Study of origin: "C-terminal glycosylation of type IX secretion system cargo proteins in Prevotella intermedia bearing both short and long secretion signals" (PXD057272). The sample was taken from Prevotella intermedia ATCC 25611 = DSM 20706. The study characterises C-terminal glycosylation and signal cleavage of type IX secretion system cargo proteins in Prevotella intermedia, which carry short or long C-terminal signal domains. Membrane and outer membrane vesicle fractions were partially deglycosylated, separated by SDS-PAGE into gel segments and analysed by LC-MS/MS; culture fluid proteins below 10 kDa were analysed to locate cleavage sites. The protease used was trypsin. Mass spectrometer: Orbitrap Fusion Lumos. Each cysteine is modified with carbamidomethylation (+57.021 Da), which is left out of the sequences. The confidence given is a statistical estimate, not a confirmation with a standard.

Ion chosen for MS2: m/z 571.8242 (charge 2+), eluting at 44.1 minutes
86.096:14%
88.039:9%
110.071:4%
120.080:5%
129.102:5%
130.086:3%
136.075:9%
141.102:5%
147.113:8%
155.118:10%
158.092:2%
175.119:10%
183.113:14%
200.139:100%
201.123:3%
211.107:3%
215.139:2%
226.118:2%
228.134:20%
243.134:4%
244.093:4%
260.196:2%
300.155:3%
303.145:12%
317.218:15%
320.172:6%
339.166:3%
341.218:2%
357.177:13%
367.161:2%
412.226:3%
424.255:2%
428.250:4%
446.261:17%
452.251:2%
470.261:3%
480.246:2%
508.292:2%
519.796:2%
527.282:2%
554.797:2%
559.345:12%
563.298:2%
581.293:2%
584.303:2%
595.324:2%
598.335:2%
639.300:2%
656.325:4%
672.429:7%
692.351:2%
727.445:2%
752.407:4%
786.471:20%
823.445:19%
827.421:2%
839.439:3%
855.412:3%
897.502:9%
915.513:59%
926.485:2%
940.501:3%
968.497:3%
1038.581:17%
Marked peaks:
ion	m/z
a2	200.139
y8	915.513
b2	228.134
y7	786.471
y4	446.261
y3	317.218
imm L/I	86.096
b3	357.177
y5	559.345
y8-H2O	897.502
y1	147.113
y6	672.429
y1-H2O	129.102
y4-H2O	428.250
int EN	244.093
int IE	243.134
int IENL	470.261
b3-H2O	339.166
y1-NH3	130.086
int IEG	300.155
b2-NH3	211.107
b5	584.303
int IE-CO	215.139
int NLI	341.218
y2	260.196
Likeliest peptide: NIENLIEGIK
Chance of being right: 0.99
PTMs: none; Theoretical neutral mass: 1141.6343 Da; Precursor mass error: -0.4 ppm; Explained intensity: 64%; Cleavages seen: 8 of 9; Observed mass: 1141.634 Da
Probable second peptide in the scan: YRPQFYLR (2+), giving y1 175.119, b2 320.172, y4 598.335, b5 692.351, y6 823.445, b6 855.412, b7 968.497